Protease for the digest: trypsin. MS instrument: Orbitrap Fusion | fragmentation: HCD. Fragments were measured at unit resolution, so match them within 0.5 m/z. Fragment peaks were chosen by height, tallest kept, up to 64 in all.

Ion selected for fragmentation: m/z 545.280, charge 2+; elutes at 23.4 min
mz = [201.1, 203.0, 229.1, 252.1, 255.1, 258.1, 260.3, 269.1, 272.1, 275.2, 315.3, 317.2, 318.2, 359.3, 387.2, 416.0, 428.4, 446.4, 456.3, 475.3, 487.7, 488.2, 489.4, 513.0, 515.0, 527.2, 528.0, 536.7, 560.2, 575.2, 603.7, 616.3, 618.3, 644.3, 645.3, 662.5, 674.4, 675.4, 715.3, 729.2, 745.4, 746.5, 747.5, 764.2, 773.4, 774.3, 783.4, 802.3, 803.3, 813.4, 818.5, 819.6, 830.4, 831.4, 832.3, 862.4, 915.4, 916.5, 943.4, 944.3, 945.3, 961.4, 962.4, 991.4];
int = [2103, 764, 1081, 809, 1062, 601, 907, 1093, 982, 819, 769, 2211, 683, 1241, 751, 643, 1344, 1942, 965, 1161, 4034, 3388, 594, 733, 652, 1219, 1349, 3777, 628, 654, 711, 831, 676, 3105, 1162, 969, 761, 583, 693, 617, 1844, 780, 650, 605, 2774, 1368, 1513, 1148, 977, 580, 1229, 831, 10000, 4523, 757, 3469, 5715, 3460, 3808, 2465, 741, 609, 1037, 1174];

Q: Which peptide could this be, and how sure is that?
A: DRGVSEEGIK
Chance of being right: 99%

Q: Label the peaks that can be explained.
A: 260.3 (y2), 317.2 (y3), 446.4 (y4), 575.2 (y5), 662.5 (y6), 818.5 (y8), 487.7 (y9++), 272.1 (b2), 428.4 (b4), 644.3 (b6), 773.4 (b7), 387.2 (b7++), 830.4 (b8), 943.4 (b9), 255.1 (b2-NH3), 813.4 (b8-NH3), 616.3 (a6), 745.4 (a7), 536.7 (p-H2O++), 645.3 (b6 M+1), 774.3 (b7 M+1), 819.6 (y8 M+1), 831.4 (b8 M+1), 944.3 (b9 M+1)

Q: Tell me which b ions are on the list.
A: b2, b4, b6, b7, b8 and b9.

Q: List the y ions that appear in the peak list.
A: y2, y3, y4, y5, y6, y8 and y9.

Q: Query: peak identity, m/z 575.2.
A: At m/z 575.2 the ion is y5, which denotes the last 5 residues (EEGIK), charge 1+.

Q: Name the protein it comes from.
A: Beta-glucosidase 26, peroxisomal (BGLU26, O64883), residues 106 to 115; the same sequence is also encoded elsewhere (other genes: 2).